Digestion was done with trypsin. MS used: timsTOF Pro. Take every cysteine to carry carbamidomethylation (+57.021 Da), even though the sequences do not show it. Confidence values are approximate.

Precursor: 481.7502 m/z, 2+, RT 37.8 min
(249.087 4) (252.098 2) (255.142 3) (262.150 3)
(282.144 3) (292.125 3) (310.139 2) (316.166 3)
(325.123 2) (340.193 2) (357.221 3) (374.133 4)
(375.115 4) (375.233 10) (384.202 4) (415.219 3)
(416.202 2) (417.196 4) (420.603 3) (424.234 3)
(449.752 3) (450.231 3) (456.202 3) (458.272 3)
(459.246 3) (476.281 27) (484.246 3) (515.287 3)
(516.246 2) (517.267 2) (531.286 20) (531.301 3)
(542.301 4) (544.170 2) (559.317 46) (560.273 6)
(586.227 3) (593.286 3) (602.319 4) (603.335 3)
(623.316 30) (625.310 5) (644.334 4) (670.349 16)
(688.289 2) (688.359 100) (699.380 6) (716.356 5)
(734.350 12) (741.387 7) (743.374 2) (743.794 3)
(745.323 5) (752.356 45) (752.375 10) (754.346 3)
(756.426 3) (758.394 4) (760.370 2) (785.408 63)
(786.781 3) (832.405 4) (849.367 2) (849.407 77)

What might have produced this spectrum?
- IPEM[+15.9949]TLSR, probability 0.99

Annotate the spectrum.
688.359: y6-CH4SO
849.407: y7
785.408: y7-CH4SO
559.317: y5-CH4SO
752.356: y6
623.316: y5
476.281: y4
734.350: y6-H2O
375.233: y3
262.150: y2
458.272: y4-H2O
357.221: y3-H2O
449.752: parent-CH4SO 2+
416.202: y7-H2O 2+